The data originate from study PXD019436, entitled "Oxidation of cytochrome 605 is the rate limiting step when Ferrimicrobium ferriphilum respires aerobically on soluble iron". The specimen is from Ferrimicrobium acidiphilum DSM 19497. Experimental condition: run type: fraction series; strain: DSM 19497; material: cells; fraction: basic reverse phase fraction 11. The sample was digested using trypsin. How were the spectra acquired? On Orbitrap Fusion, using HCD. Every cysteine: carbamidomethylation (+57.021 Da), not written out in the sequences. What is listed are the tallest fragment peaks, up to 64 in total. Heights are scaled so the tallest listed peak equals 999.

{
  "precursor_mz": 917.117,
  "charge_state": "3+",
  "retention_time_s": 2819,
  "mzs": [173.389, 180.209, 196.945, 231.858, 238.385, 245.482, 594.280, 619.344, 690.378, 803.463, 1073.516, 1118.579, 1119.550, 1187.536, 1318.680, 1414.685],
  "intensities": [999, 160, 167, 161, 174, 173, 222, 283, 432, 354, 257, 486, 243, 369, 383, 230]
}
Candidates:
1. VQVADAGDM(ox)GINPFSIDEAIATIETR [0.60]
Measured neutral mass: 2748.329 Da
Annotation: {"619.344": "y5", "690.378": "y6", "803.463": "y7", "1118.579": "y10", "1187.536": "b12", "1318.680": "y12"}